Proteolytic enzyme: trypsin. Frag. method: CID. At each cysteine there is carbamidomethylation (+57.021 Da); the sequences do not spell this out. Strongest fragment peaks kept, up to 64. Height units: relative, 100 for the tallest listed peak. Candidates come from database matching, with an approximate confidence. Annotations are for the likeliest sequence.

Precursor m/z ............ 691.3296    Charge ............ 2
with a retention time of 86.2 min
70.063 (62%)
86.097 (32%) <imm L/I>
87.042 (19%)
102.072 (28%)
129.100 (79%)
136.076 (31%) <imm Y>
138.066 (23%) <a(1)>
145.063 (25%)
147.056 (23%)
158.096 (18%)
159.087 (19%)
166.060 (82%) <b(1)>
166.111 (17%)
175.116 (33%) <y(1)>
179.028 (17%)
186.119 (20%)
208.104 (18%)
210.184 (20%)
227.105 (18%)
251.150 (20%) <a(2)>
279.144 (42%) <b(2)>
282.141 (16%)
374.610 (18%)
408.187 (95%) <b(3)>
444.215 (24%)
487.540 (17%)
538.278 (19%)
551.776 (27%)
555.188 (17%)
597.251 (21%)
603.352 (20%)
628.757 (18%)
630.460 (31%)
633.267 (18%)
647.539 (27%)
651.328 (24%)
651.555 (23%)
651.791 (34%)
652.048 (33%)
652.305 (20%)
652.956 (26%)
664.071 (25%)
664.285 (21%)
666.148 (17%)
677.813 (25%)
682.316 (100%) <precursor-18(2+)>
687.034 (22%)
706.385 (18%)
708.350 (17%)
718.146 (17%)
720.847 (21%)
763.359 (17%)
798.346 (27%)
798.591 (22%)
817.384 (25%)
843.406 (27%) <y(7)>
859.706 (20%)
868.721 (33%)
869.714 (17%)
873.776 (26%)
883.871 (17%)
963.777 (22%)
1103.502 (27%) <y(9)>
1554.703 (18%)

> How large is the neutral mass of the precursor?
1380.645 Da, found by subtracting 1.00728 from the m/z and multiplying the difference by 2.

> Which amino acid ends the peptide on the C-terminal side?
R = arginine.

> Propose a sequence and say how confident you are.
[+27.9949]-HIEMGMYGIFR
Assignment confidence: probable, 85%
Not ruled out: something unlisted (unlikely, 15%)

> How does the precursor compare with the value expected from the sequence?
Calculation gives m/z 691.3232, hence an error of +9.2 ppm.

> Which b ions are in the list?
b1, b2 and b3.

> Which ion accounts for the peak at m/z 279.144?
The m/z 279.144 peak is b(2), meaning the first 2 residues (HI), charge 1+.